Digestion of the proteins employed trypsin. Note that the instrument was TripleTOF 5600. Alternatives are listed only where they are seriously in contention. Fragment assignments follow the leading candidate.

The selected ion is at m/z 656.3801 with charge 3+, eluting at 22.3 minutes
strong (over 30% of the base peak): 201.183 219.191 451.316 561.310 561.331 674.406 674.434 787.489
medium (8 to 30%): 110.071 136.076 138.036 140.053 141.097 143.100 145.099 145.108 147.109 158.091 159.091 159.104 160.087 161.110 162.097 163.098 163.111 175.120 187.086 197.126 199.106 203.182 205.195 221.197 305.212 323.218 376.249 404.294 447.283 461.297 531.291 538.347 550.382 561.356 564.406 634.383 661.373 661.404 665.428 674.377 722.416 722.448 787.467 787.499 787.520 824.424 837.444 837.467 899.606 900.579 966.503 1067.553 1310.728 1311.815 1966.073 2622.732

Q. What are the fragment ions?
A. y1 +K(+304.21) (451.316), y2 +V (550.382), y4 +GD (722.448), y5 +N(+0.98) (837.467), y6 +E (966.503), y7 +T (1067.553), b1 +(+304.21)-A (376.249), b2 +A (447.283), b3 +N (561.331), b4 +I (674.406), b5 +L (787.499), b6 +L (900.579), cleaved tag (305.212)

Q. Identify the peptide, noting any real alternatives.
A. (+304.21)-AANILLTEN(+0.98)GDVK(+304.21) [95%]

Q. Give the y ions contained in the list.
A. y1, y2, y4, y5, y6 and y7.

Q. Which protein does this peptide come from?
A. non-specific serine/threonine protein kinase (Ahy_A08g040292, A0A445BYT9), residues 139 to 151 (shared; other genes: 1).